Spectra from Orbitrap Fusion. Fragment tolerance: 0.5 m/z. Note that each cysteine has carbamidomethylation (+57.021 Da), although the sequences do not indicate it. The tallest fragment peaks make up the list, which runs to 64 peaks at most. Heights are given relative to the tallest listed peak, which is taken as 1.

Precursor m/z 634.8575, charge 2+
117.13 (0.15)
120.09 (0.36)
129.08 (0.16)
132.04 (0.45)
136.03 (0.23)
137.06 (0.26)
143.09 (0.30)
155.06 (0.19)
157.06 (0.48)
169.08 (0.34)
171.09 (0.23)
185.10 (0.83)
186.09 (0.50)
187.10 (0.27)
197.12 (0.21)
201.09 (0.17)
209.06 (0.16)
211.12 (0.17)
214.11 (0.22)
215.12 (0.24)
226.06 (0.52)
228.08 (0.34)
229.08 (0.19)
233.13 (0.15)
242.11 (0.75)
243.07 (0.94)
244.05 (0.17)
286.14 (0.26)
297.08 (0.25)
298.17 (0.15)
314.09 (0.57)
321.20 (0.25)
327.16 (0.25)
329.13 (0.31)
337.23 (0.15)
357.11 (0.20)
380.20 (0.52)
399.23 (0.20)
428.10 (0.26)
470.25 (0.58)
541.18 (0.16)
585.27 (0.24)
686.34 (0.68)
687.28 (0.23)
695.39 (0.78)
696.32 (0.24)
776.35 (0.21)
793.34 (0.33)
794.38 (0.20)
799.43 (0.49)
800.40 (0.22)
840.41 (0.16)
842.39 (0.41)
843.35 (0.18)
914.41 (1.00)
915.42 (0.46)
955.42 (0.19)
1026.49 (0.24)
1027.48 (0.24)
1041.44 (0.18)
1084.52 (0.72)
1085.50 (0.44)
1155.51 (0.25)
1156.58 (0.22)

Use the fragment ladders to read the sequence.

The precursor ion (m/z 634.8575, charge 2+) has a neutral mass of 1267.700 Da.

y series from the C-terminal end, starting value H2O + H+ (19.018):
y? 298.17: +279.15 = a gap, left open
y? 399.23: +101.06 = T
y? 585.27: +186.04 = perhaps W, or A + D, or E + G, or S + V (order unknown)
y? 686.34: +101.07 = T
y? 799.43: +113.09 = L/I
y? 914.41: +114.98 = D
y? 1027.48: +113.07 = L/I
y? 1084.52: +57.04 = G
y? 1155.51: +70.99 = A
Between the last y ion and the whole peptide (MH+): 113.20 = L/I

From these steps alone: LAGLDLT[186.04]T[279.15]. Read L as L or I.

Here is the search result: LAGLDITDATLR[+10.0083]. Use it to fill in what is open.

- DA: calculated 186.064, observed 186.04
- LR[+10.0083]: calculated 279.193, observed 279.15
Its calculated mass is 1267.701 Da, and the precursor gives 1267.700.

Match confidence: secure, 99%
Labelled peaks:
ion	m/z
a2	157.06
y1 or b2	185.10
a3	214.11
b3	242.11
y2	298.17
a4	327.16
b4-H2O	337.23
y3	399.23
y4 or b5	470.25
y5	585.27
y6	686.34
y6 isotope	687.28
y7	799.43
y7 isotope	800.40
y8	914.41
y8 isotope	915.42
y9	1027.48
y10	1084.52
y10 isotope	1085.50
y11	1155.51
y11 isotope	1156.58